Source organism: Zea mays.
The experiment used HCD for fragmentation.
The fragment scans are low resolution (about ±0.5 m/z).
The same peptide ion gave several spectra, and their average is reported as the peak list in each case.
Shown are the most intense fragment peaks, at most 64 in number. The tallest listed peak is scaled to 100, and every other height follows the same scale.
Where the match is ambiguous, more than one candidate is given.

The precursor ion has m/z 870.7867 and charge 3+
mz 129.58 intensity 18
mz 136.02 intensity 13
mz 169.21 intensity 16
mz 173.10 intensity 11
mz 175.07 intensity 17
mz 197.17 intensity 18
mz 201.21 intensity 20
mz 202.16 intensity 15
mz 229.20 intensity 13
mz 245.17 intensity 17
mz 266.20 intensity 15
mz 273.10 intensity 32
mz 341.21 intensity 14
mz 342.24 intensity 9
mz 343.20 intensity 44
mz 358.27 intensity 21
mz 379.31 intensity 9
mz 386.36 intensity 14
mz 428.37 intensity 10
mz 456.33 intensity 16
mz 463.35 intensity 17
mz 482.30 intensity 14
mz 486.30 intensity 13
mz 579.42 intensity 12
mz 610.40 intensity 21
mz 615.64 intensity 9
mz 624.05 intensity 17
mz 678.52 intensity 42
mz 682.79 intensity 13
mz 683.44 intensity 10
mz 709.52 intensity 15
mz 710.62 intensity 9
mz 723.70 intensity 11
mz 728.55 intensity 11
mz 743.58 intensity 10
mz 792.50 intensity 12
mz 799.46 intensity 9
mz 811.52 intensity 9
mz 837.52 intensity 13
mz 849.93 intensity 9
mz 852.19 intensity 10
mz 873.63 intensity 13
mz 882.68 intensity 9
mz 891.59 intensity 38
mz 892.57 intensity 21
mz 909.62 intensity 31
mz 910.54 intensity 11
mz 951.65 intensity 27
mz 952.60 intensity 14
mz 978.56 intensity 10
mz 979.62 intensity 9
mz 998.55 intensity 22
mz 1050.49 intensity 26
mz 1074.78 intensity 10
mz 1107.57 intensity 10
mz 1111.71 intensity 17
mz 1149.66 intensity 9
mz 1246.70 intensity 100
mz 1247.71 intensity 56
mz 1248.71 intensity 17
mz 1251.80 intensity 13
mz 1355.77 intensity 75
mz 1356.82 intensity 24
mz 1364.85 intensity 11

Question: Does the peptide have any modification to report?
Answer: Negative.

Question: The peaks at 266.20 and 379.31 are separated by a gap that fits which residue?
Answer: Observed 113.11, residue mass 113.08, matched to leucine or isoleucine (L/I).

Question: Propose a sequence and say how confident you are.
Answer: HQITVGSSVPMNLPVVNQVFSSNR 0.99

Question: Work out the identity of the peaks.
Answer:
y1	175.07
y4	463.35
y5	610.40
y6	709.52
y7	837.52
y9	1050.49
y10	1149.66
y11	1246.70
y11^2	624.05
b2	266.20
b3	379.31
b5	579.42
b9	909.62
b12	1251.80
b13	1364.85
b20^2	1074.78
y3-18	358.27
b8-18	792.50
b9-18	891.59
y8 or b18^2	951.65
b9 13C	910.54
y11 13C	1247.71

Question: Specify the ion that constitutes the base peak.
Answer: It is y11 at m/z 1246.70: the last 11 residues (PVVNQVFSSNR), charge 1+.

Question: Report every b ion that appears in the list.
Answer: b2, b3, b5, b9, b12, b13 and b20.

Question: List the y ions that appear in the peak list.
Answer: y1, y4, y5, y6, y7, y9, y10 and y11.